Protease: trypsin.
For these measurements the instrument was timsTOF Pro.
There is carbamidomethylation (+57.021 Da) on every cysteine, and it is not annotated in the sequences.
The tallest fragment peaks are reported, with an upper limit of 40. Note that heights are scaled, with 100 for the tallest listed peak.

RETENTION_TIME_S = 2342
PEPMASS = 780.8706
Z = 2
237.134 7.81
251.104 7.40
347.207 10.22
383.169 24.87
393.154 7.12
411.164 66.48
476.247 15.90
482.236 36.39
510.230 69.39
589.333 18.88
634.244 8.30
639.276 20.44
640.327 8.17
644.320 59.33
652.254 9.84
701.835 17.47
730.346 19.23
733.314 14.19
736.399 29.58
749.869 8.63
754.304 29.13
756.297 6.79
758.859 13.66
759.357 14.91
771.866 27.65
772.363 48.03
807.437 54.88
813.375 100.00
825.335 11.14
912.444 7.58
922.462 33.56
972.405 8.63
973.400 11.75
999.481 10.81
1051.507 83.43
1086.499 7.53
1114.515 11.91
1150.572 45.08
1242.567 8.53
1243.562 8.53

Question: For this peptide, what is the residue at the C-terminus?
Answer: Arginine [R].

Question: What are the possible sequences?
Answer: TGDHVEDAFIETAR 99%

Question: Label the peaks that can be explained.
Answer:
ion	m/z
HV internal	237.134
y3	347.207
a4	383.169
b4-18	393.154
b4	411.164
y4	476.247
a5	482.236
b5	510.230
y5	589.333
b6	639.276
y11^2	644.320
y12^2	701.835
y13^2	730.346
y6	736.399
b7	754.304
parent-18^2	771.866
parent-17^2	772.363
y7	807.437
b8	825.335
y8	922.462
b9	972.405
y9	1051.507
y10	1150.572

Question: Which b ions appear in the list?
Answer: b4, b5, b6, b7, b8 and b9.

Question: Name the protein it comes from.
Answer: Ras-related protein Rab-14 (EDS130_LOCUS315, A0A814XFH3, Adineta ricciae), residues 158 to 171 (other genes whose proteins hold it: 9).